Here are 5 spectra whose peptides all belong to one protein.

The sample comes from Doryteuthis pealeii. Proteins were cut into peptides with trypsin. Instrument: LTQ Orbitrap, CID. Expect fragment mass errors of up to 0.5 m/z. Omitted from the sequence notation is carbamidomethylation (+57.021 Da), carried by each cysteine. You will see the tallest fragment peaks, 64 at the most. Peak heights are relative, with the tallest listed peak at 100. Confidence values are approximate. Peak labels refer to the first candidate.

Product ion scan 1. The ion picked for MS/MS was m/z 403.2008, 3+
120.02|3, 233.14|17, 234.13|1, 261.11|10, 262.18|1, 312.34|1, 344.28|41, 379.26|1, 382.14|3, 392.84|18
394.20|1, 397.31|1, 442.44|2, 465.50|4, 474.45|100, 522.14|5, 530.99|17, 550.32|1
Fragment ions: y4 (550.32), y5 2+ (344.28), y6 2+ (392.84), y7 2+ (474.45), y8 2+ (530.99), y7-H2O 2+ (465.50), a2 (233.14), b2 or b4 2+ (261.11)
Possible identities:
#1 FLYPHDM[+15.9949]LR - 98%

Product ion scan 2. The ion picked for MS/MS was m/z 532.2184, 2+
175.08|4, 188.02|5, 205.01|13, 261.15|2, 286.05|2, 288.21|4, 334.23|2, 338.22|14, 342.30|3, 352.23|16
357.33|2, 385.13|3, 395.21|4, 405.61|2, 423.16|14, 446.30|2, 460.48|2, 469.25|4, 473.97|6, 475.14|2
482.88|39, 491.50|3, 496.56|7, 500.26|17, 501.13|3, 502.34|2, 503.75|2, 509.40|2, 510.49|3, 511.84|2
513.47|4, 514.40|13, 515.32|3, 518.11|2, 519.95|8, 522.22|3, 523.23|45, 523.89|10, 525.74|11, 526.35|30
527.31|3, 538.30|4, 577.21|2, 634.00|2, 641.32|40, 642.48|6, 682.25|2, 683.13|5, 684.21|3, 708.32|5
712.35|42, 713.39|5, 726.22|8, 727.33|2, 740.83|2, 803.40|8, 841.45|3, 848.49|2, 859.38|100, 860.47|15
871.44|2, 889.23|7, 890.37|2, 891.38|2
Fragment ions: y1 (175.08), y2 (338.22), y3 (469.25), y4 (526.35), y5 (641.32), y6 (712.35), y7 (859.38), y8 2+ (503.75), b2 (205.01), b3 (352.23), b4 (423.16), b5 (538.30), b7 (726.22), b8 (889.23), y7-H2O (841.45), b6-H2O (577.21), b7-H2O (708.32), b8-H2O (871.44), a4 (395.21), precursor-H2O 2+ (523.23), y4 13C (527.31), y5 13C (642.48), y6 13C (713.39), b7 13C (727.33), y7 13C (860.47), b8 13C (890.37)
Possible identities:
#1 GM[+15.9949]FADGMYR - 99%

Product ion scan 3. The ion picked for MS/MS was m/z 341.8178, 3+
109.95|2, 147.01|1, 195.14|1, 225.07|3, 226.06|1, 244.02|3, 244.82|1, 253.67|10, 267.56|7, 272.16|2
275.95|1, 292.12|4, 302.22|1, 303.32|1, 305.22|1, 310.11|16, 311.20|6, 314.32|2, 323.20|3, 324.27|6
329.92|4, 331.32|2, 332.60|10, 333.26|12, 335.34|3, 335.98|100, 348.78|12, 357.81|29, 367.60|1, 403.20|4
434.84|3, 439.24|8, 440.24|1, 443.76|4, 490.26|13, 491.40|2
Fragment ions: y2 (272.16), y3 (403.20), y4 (490.26), y6 2+ (357.81), y8 2+ (443.76), b3 (310.11), b5 2+ (267.56), y6-H2O 2+ (348.78), b3-H2O (292.12), precursor-H2O 3+ (335.98), y4 13C (491.40)
Possible identities:
#1 HGDSHSMPR - 99%

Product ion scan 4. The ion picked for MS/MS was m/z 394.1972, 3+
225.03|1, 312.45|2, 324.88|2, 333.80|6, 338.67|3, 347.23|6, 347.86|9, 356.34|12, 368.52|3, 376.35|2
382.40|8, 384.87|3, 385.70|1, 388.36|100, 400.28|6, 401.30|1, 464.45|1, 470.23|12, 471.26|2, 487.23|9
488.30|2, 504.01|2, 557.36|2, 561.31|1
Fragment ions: y3 (400.28), y4 (487.23), y6 2+ (356.34), b4 (470.23), b6 2+ (347.86), y6-H2O 2+ (347.23), b6-H2O 2+ (338.67), b7-H2O 2+ or y3-H2O (382.40), precursor-H2O 3+ (388.36), y3 13C (401.30), b4 13C (471.26), y4 13C (488.30)
Possible identities:
#1 RPSESHSPQR - 99%

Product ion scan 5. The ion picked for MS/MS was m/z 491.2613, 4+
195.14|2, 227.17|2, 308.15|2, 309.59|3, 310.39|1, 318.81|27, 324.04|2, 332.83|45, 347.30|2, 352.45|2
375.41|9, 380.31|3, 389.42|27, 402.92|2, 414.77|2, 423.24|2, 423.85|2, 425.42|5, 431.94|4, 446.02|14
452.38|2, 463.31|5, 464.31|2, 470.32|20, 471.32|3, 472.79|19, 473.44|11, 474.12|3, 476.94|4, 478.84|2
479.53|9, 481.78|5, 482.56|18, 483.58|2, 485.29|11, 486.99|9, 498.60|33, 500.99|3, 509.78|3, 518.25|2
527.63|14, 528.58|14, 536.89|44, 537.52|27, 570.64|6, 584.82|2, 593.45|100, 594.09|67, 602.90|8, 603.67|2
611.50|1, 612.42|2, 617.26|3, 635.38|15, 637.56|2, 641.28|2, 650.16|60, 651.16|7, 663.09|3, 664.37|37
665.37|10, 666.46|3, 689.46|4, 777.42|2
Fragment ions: y5 (463.31), y7 (689.46), y9 2+ (472.79), y10 2+ (536.89), y11 2+ (593.45), y12 2+ (650.16), y13 3+ (479.53), y14 3+ (498.60), y17 3+ (602.90), b4 (470.32), b6 (664.37), b6 2+ (332.83), b7 2+ (389.42), b8 2+ (446.02), b9 2+ (509.78), precursor-H2O 4+ (486.99), y5 13C (464.31), b4 13C (471.32), b6 13C (665.37)
Possible identities:
#1 RPSEGHIIQVRPEGGSSR - 99%

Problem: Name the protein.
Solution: Reflectin-like protein B1 (D3UA45).

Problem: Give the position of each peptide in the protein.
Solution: FLYPHDMLR (97-105), GMFADGMYR (125-133), HGDSHSMPR (207-215), RPSESHSPQR (216-225), RPSEGHIIQVRPEGGSSR (226-243).

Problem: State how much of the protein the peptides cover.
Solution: Coverage = 55/260 residues = 21%.